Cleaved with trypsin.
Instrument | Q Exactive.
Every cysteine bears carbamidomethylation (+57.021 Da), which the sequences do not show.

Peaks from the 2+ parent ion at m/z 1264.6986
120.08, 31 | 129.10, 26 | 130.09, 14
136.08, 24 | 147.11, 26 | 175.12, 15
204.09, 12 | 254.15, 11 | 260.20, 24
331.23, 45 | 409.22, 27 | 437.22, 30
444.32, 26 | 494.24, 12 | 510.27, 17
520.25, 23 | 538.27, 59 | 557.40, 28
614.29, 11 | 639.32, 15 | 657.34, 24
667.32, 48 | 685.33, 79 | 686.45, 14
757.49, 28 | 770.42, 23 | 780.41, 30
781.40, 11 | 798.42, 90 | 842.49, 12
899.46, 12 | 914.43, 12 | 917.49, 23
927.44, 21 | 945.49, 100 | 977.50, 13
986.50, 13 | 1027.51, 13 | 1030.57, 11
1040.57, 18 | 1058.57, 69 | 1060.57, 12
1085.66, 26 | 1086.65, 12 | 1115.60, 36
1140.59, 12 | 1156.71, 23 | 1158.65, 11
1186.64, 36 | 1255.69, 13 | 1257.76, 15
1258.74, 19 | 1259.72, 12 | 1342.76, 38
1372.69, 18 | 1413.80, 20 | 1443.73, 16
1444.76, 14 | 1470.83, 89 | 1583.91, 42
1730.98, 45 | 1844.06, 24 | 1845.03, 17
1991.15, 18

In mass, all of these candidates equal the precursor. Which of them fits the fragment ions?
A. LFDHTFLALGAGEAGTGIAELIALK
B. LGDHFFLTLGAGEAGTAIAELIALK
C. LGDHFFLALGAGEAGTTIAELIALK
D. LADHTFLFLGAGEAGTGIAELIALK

D - LADHTFLFLGAGEAGTGIAELIALK.

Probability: 99%
Annotation: immonium F 120.08, y1-H2O 129.10, y1-NH3 130.09, y1 147.11, y2 260.20, y3 331.23, a4 409.22, b4 437.22, y4 444.32, a5 510.27, b5-H2O 520.25, b5 538.27, y5 557.40, a6 657.34, b6-H2O 667.32, b6 685.33, y6 686.45, y7 757.49, a7 770.42, b7-H2O 780.41, b7 798.42, a8 917.49, b8 945.49, b20-H2O^2+ 977.50, b20^2+ 986.50, a9 1030.57, b9-H2O 1040.57, b9 1058.57, y11 1085.66, b10 1115.60, y12 1156.71, b11 1186.64, prec-H2O^2+ 1255.69, y14 1342.76, b13 1372.69, y15 1413.80, b14 1443.73, y16 1470.83, y17 1583.91, y18 1730.98, y19 1844.06, y20 1991.15